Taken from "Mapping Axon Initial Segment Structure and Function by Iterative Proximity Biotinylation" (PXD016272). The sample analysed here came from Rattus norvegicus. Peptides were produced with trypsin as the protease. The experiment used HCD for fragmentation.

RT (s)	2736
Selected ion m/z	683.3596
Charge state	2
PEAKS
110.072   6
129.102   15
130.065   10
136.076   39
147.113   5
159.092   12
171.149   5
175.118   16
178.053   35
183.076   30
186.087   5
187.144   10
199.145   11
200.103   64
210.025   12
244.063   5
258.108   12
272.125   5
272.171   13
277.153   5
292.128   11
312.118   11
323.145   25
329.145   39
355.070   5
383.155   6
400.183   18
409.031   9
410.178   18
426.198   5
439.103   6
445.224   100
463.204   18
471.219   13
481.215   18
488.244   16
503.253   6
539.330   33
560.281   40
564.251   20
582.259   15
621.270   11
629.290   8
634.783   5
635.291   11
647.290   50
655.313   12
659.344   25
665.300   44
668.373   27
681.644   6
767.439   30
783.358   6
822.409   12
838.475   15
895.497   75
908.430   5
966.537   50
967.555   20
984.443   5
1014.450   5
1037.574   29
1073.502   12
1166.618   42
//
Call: AQEAAGAVEGPLPR - firm
Calculated mass: 1364.7048 Da
Precursor error: -0.1 ppm
Intensity explained: 42%
Bonds covered: 10 of 13
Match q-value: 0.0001
Precursor neutral mass: 1364.705 Da
Peak annotations: y1 175.118; b2-NH3 183.076; b2 200.103; internal QE 258.108; internal EAA 272.125; y2 272.171; b3-NH3 312.118; b3 329.145; b4-NH3 383.155; b4 400.183; b5 471.219; y5 539.330; y6 668.373; y7 767.439; y8 838.475; y9 895.497; y10 966.537; y11 1037.574; y12 1166.618